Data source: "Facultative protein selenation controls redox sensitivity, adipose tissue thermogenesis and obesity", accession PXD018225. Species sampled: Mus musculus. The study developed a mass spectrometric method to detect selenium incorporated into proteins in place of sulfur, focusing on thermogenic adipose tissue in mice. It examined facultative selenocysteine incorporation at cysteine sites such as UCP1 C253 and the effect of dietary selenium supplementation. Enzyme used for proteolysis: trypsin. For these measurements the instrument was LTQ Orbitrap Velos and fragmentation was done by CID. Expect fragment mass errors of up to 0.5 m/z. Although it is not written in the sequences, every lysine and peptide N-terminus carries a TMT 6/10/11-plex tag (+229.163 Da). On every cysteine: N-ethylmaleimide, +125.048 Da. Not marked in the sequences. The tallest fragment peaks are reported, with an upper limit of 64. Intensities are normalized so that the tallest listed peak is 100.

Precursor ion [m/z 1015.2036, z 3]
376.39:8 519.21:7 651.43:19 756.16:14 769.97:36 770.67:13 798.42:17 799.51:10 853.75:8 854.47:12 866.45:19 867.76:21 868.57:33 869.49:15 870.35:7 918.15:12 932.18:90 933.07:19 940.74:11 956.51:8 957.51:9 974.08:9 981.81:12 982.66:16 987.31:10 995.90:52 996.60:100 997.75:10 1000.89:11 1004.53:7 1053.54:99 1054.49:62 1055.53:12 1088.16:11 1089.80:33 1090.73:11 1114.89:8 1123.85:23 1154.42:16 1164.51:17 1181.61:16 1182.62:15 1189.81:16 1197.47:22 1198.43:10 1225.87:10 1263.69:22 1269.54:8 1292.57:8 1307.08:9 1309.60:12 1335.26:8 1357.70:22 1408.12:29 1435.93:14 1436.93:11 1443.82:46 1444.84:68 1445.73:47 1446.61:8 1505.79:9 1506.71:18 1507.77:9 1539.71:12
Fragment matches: y1 = 376.39 | y4 = 651.43 | y5 = 798.42 | y7 = 956.51 | y8 = 1053.54 | y10 = 1309.60 | y12 = 1505.79 | y15 2+ = 1089.80 | y16 2+ = 1154.42 | y17 2+ = 1189.81 | y19 2+ = 1307.08 | b3 = 519.21 | b6 = 866.45 | b13 2+ = 995.90 | b15 2+ = 1088.16 | b16 2+ = 1123.85 | b17 2+ = 1197.47 | b18 2+ = 1225.87 | b19 2+ = 1269.54 | y10-NH3 = 1292.57 | b9 2+ or y16 3+ = 769.97 | y13 2+ or b12 2+ = 932.18 | y9-NH3 or b8-NH3 = 1164.51 | y9 or b8 = 1181.61 | y5 13C = 799.51 | y8 13C = 1054.49
Ranked matches:
1. TTSFAESCKPVQQPSAFGSMK (99%)
Modified residues: only the fixed ones
Calculated mass: 3042.5763 Da
Protein: Glycogen synthase kinase-3 beta (Gsk3b, Q9WV60)
Protein positions: 7-27